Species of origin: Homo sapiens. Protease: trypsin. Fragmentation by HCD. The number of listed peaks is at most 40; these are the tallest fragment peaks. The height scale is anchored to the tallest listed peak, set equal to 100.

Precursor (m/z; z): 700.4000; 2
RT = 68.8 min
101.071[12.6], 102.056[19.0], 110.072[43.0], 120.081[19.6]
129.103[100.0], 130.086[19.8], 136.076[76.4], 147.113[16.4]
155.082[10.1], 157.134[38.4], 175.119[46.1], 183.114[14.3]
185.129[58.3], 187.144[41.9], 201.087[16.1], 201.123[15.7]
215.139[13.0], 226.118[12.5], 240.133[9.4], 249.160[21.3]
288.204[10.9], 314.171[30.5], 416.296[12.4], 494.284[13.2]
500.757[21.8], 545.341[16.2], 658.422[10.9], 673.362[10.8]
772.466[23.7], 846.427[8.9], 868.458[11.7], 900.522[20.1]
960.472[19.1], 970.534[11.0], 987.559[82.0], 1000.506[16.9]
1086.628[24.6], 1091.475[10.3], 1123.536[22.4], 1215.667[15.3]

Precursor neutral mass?
Result 1398.785 Da; calc: (m/z − 1.00728) × 2.

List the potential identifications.
#1 LAEVSQNIEKLR, 99%

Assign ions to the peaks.
101.071 immonium Q, 102.056 immonium E, 157.134 a2, 175.119 y1, 185.129 b2, 201.087 internal-AE, 288.204 y2, 314.171 b3, 416.296 y3, 494.284 y8(2+), 545.341 y4, 658.422 y5, 772.466 y6, 900.522 y7, 970.534 y8-NH3, 987.559 y8, 1086.628 y9, 1215.667 y10